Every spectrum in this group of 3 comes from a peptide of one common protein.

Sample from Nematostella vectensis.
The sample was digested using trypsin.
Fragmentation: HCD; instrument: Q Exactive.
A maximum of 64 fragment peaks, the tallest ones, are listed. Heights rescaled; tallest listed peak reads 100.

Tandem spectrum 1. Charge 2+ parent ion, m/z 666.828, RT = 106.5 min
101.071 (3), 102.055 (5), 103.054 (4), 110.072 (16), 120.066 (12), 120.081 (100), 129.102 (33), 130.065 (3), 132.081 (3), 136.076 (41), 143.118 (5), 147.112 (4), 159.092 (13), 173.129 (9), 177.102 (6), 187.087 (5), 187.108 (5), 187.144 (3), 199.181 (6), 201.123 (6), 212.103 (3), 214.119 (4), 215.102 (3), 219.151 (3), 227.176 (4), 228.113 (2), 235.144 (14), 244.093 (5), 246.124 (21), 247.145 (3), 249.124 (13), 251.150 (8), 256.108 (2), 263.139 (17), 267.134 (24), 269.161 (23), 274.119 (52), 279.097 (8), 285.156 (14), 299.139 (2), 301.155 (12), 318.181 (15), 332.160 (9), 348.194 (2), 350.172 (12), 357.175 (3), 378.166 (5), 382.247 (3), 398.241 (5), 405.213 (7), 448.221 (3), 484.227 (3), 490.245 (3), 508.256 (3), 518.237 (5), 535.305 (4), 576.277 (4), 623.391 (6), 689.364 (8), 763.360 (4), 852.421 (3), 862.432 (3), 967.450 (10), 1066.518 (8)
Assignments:
mz,ion
120.07,y1
267.13,y2
448.22,b4
576.28,b5
689.36,b6
852.42,b7
967.45,b8
484.23,b8++
1066.52,b9
102.06,y1-H2O
249.12,y2-H2O
348.19,y3-H2O
187.09,b2-H2O
177.10,a2
357.18,internal-DQI
378.17,internal-YDV
405.21,internal-QIY
101.07,imm. Q
120.08,imm. F
136.08,imm. Y
Peptide call: GFKDQIYDVFT 0.99

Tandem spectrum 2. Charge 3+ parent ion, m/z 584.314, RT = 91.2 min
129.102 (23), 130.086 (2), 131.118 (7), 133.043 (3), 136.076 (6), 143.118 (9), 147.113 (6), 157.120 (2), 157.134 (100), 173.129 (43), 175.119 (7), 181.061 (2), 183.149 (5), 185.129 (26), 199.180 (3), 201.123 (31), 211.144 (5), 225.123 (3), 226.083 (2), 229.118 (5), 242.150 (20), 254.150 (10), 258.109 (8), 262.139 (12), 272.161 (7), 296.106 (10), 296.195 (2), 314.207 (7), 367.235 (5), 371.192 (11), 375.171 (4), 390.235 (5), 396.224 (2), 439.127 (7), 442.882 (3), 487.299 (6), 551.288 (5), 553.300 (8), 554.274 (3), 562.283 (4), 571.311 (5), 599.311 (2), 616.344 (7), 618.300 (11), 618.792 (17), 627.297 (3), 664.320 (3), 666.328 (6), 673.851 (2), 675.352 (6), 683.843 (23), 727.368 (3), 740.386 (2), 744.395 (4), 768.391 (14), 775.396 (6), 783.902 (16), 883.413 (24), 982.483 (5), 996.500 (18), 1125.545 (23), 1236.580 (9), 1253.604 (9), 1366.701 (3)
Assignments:
mz,ion
147.11,y1
262.14,y2
390.24,y3
553.30,y4
768.39,y6
883.41,y7
996.50,y8
1125.55,y9
1253.60,y10
627.30,y10++
1366.70,y11
683.84,y11++
740.39,y12++
783.90,y13++
185.13,b2
272.16,b3
129.10,y1-H2O
130.09,y1-NH3
554.27,y9-H2O++
1236.58,y10-NH3
618.30,y10-H2O++
618.79,y10-NH3++
775.40,y13-NH3++
254.15,b3-H2O
367.24,b4-H2O
157.13,a2
173.13,internal-IS-CO
201.12,internal-IS
229.12,internal-ID
242.15,internal-LQ
258.11,internal-QE
296.20,internal-ISI-H2O
314.21,internal-ISI
371.19,internal-LQE
136.08,imm. Y
Peptide call: AISILQEIDTNYKDK 0.99

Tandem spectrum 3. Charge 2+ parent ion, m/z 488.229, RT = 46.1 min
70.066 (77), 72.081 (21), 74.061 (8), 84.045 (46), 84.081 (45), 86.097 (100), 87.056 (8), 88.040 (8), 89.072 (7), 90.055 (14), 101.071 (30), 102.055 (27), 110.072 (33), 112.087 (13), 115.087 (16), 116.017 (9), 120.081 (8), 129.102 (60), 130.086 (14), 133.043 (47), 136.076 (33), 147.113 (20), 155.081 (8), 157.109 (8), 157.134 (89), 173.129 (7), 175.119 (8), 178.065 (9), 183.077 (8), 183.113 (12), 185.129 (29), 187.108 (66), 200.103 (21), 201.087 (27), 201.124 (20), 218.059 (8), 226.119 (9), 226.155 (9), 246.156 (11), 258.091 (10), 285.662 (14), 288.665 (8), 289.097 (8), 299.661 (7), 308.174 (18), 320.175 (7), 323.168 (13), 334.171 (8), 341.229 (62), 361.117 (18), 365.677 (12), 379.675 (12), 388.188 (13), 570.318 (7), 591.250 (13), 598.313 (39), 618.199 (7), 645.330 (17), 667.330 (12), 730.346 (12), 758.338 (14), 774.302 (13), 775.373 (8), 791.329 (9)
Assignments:
mz,ion
90.06,y1
791.33,y6
185.13,b2
341.23,b3
598.31,b5
299.66,b5++
758.34,b6
379.68,b6++
200.10,y2-H2O
201.09,y2-NH3
361.12,y3-NH3
618.20,y5-NH3
774.30,y6-NH3
157.13,a2
570.32,a5
730.35,a6
70.07,imm. P
84.05,imm. Q-NH3
86.10,imm. L/I
101.07,imm. Q
112.09,imm. R-NH3
133.04,imm. C(cam)
Peptide call: AIRPC(cam)C(cam)QA 0.95

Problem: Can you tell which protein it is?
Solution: RNA helicase (NEMVEDRAFT_v1g236625, A7RTJ5).

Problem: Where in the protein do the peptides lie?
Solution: AIRPCCQA (63-70), AISILQEIDTNYKDK (88-102), GFKDQIYDVFT (197-207).

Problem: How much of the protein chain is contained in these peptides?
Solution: Of the 412 residues in the protein, the peptides cover 34, or 8%.